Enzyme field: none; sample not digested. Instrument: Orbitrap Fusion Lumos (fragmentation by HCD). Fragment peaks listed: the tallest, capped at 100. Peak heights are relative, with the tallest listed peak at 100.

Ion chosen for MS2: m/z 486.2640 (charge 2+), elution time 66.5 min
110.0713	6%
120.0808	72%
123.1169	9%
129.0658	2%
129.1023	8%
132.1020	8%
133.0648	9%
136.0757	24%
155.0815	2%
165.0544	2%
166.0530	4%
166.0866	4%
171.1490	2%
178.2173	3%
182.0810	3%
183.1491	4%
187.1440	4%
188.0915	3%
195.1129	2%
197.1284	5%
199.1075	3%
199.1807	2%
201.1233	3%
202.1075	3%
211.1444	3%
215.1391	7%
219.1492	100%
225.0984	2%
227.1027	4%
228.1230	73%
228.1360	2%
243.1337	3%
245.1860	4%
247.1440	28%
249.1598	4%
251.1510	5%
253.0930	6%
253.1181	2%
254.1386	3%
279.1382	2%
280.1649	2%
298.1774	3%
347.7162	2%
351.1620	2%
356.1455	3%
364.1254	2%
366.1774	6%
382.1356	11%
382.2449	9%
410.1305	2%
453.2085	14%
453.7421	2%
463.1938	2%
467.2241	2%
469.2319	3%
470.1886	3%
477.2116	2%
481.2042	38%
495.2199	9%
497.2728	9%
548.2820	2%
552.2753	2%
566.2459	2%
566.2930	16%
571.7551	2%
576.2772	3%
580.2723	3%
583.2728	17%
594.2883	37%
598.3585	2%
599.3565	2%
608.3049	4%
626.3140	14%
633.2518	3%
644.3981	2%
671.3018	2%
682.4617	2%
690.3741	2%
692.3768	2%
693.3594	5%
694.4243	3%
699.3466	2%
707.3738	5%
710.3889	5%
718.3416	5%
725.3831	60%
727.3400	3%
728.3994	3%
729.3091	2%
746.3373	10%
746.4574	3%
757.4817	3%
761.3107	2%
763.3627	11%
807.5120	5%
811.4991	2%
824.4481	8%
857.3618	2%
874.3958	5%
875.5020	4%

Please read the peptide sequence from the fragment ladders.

At charge 2+, a precursor m/z of 486.2640 gives a neutral mass of 970.513 Da.

Series: y; read from: C-terminus; start: water plus a proton (19.018):
y1 132.1020: +113.0842 = L/I
y2 245.1860: +113.0840 = L/I
y3 382.2449: +137.0589 = H
y4 497.2728: +115.0279 = D
y5 626.3140: +129.0412 = E
y6 725.3831: +99.0691 = V
y7 824.4481: +99.0650 = V
How far from the last y ion to MH+? 147.07 = F

b fragments, read from the N-terminus, starting with one proton (1.007):
b2 247.1440: +246.1367 = a gap that could be F + V
b? 727.3400: +480.1960 = residues left unassigned
From the final b ion to the whole peptide (MH+ minus water): 226.17 = perhaps L/I + L/I

The match is the peptide FVVEDHIL. Its calculated mass is 970.512 Da. Caveat: nothing in these steps tells L from I.

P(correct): 99%
Matched peaks:
ion	m/z
a2	219.1492
imm F	120.0808
y6	725.3831
internal VEDH	481.2042
b2	247.1440
y5	626.3140
internal EDH	382.1356
y3	382.2449
internal EDHI	495.2199
y4	497.2728
y1	132.1020
y7	824.4481
imm H	110.0713
internal DHI	366.1774
y6-H2O	707.3738
y5-H2O	608.3049
y2	245.1860
b6	727.3400
internal EDH-H2O	364.1254
a6	699.3466